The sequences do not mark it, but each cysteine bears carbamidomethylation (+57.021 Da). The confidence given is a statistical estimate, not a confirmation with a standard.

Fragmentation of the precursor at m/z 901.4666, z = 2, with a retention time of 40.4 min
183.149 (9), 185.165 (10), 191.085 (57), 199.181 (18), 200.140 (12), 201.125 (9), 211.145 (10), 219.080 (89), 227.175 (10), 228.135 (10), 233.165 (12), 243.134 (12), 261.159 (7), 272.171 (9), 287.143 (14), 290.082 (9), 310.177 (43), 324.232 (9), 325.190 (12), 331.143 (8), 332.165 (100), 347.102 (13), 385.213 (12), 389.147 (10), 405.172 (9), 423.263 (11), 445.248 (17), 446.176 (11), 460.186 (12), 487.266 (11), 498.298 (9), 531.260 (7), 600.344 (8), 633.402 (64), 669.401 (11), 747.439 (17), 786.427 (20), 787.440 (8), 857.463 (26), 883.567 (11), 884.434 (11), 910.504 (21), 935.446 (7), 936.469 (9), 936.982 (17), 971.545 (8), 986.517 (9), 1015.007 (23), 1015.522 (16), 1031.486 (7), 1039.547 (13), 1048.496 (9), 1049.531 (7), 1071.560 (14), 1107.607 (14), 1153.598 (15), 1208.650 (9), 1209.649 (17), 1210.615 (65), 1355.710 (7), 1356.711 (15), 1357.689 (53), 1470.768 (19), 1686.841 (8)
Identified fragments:
310.177,y2+ +YK
423.263,y3+ +I
633.402,y5+ +PL
747.439,y6+ +N
910.504,y7+ +Y
1039.547,y8+ +E
1153.598,y9+ +N
1210.615,y10+ +G
1357.689,y11+ +F
1470.768,y12+ +L
219.080,b2+ +SM
332.165,b3+ +I
445.248,b4+ +L
191.085,a2+
183.149,int(PL-CO)
199.181,int(IL-CO)
211.145,int(PL)
227.175,int(IL)
233.165,int(LF-CO)
261.159,int(LF)
325.190,int(NPL)
Rank 1: SMILFGNEYNPLIYK
Assignment confidence: firm
Other candidates: n/a
Modifications: none
Formula: C85H128N18O23S
Calculated monoisotopic mass: 1800.9120 Da
Explained intensity: 58%
Neutral mass: 1800.919 Da
Probably mixed in: LGCEVLGVSVDSQFTHLAWINTPR, charge 3, m/z 900.46; its peaks: y2+ 272.171, b3+ 331.143, b4+ 460.186, y4+ 487.266, y5+ 600.344, y6+ 786.427, y7+ 857.463, y9+ 1107.607, y10+ 1208.650

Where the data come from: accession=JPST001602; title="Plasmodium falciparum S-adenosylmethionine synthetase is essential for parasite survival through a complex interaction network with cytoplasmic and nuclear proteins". Sample conditions: organism: Plasmodium falciparum; strain: NF54; extract: streptavidin pull-down of biotinylated proteins; method: nanoLC-MS/MS Orbitrap Exploris 480 DDA positive mode. The proteins underwent trypsin digestion. The experiment used HCD for fragmentation.